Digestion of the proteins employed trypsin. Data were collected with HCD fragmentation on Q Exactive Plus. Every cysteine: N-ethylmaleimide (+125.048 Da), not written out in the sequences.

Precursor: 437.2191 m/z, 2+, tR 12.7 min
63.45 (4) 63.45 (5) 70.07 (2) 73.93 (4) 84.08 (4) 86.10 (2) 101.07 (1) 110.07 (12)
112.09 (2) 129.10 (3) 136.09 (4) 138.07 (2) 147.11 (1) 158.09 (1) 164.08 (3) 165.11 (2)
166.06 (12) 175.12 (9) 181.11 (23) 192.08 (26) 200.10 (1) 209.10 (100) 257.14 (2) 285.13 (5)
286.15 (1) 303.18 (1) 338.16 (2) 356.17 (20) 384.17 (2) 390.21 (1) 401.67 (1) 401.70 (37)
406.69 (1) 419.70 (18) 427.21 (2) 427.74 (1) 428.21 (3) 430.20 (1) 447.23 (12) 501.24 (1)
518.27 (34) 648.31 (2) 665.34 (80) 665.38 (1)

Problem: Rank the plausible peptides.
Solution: AHFAGSQR
Certainty: 99%
Not ruled out: none in contention

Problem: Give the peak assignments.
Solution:
b2: 209.10
y6: 665.34
y7++: 401.70
y5: 518.27
a2: 181.11
b3: 356.17
y4: 447.23
imm H: 110.07
y1: 175.12
internal HF: 285.13
parent-H2O++: 428.21
b4: 427.21
b3-H2O: 338.16
internal HF-CO: 257.14
imm R-NH3: 112.09
y6-NH3: 648.31
y1-NH3: 158.09
y2-NH3: 286.15
y3: 390.21
imm Q: 101.07
y4-NH3: 430.20
y5-NH3: 501.24
y2: 303.18

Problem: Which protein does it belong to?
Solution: Glucosidase II subunit alpha (GCS2alpha, Q7KMM4), residues 580 to 587.

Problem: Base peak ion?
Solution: You are looking at b2 at m/z 209.10, which corresponds to the first 2 residues (AH), charge 1+.